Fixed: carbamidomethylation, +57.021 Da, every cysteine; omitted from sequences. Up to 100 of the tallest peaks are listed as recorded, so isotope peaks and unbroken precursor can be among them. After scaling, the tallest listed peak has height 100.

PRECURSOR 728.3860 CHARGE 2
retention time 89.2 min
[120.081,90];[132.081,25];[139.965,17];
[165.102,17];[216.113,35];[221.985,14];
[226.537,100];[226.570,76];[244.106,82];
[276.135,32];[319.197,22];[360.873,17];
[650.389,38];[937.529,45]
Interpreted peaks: 319.20 (y3+ +TAK), 650.39 (y6+ +FLA), 937.53 (y9+ +SSI), 244.11 (b2+ +GW), 216.11 (a2+), 276.14 (int(FQ)), 120.08 (imm F)
Assignment: GWFQSSIFLATAK
Estimated probability: 90%
Monoisotopic mass: 1454.7558 Da | Bond coverage: 4 of 12 | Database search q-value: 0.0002 | Protein: Isoleucine--tRNA ligase (ileS, A0A1M7TER0) | Residues: 556-568 | Protein's organism: Fervidobacterium gondwanense

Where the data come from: Sample: Fervidobacterium gondwanense DSM 13020. Sample conditions: strain: DSM 13020; genome: CP126501. enzyme=trypsin. What were the spectra measured on? Orbitrap Exploris 480.